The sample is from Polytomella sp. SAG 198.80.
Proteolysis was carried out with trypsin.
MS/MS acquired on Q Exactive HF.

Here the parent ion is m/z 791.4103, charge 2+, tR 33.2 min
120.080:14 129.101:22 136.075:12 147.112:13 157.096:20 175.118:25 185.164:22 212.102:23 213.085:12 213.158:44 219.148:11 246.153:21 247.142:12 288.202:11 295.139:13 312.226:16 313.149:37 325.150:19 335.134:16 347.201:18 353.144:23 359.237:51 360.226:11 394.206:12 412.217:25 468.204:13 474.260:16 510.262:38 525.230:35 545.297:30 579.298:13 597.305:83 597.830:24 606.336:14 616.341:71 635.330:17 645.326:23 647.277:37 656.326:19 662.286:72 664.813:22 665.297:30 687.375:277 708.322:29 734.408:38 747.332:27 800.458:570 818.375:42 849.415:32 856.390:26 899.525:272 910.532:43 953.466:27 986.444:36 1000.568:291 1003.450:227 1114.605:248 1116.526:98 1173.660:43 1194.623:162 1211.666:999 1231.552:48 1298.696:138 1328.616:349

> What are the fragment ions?
175.118  y1
246.153  y2
359.237  y3
474.260  y4
545.297  y5
616.341  y6
687.375  y7
800.458  y8
899.525  y9
1000.568  y10
1114.605  y11
1211.666  y12
606.336  y12++
1298.696  y13
468.204  b5
1194.623  y12-NH3
597.830  y12-NH3++
353.144  b4-H2O
185.164  internal VI-CO
212.102  internal PN
213.158  internal VI
295.139  internal PNT-H2O
313.149  internal PNT
412.217  internal PNTV

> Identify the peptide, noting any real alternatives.
EGPSPNTVIAAADLAR
Probability: 99%
Runners-up: none found

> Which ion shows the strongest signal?
What appears at m/z 1211.666 is y12, namely the last 12 residues (PNTVIAAADLAR), charge 1+.